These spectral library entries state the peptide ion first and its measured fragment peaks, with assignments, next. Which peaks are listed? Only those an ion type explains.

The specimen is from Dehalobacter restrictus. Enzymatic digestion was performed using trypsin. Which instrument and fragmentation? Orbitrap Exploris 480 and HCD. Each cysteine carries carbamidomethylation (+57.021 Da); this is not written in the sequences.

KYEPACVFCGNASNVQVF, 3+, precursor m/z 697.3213
[120.081,100%] imm F, [133.043,24%] imm C(cam), [136.076,20%] imm Y, [141.102,6%] int. PA-CO, [166.086,61%] y1,
[169.097,8%] int. PA, [200.139,7%] int. VQ-CO, [202.082,8%] int. SN, [228.135,14%] int. VQ, [265.155,27%] y2,
[301.151,6%] int. SNV, [329.128,10%] int. PAC, [332.103,7%] int. CGN, [375.168,7%] b6^2+, [375.202,7%] y3-H2O,
[403.198,7%] b3-H2O, [421.208,29%] b3, [428.196,11%] int. PACV, [575.262,6%] int. PACVF, [589.298,18%] b5,
[699.301,16%] b12^2+, [749.328,28%] b6, [820.404,5%] a7, [848.396,47%] b7, [995.465,20%] b8,
[1155.496,7%] b9, [1326.562,4%] b11
Estimated probability: 0.99

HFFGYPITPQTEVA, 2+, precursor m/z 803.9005
[110.071,27%] imm H, [120.081,15%] imm F, [136.076,13%] imm Y, [183.149,6%] int. PI-CO, [189.124,23%] y2,
[198.124,8%] int. PQ-CO, [201.123,8%] int. EV-CO, [203.103,5%] int. TE-CO, [211.145,6%] int. PI, [212.103,6%] int. QT-H2O,
[213.087,6%] int. TE-H2O, [226.119,56%] int. PQ, [229.118,6%] int. EV, [230.114,5%] int. QT, [231.098,20%] int. TE,
[257.140,14%] a2, [285.135,39%] b2, [294.181,6%] int. PIT-H2O, [309.156,57%] int. TPQ-H2O, [312.192,9%] int. PIT,
[327.167,35%] int. TPQ, [330.166,8%] int. TEV, [414.193,16%] b3-H2O, [428.215,12%] int. TPQT, [432.202,10%] b3,
[456.209,42%] int. PQTE, [489.225,14%] b4, [555.278,18%] int. PQTEV, [624.293,48%] a5, [626.314,8%] y6-H2O,
[644.325,28%] y6, [652.288,100%] b5, [745.375,6%] y7, [749.344,5%] b6, [834.430,13%] a7,
[862.424,37%] b7, [935.477,18%] a8, [945.462,45%] b8-H2O, [963.472,86%] b8, [1188.584,9%] b10,
[1418.676,8%] b12
Estimated probability: 0.99

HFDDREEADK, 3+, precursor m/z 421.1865
[110.071,100%] imm H, [120.081,9%] imm F, [129.102,40%] y1-H2O, [130.086,29%] y1-NH3, [147.113,28%] y1,
[244.130,2%] y2-H2O, [257.140,13%] a2, [262.141,6%] y2, [285.135,10%] b2, [333.177,3%] y3,
[374.186,4%] y6^2+, [382.152,7%] b3-H2O, [400.162,6%] b3, [401.177,3%] int. DRE, [431.699,11%] y7^2+,
[444.212,3%] y4-H2O, [465.191,12%] b7^2+, [489.212,5%] y8^2+, [500.710,6%] b8^2+, [515.194,3%] b4,
[530.224,3%] int. DREE, [558.222,13%] b9^2+, [562.746,13%] y9^2+
Estimated probability: 0.99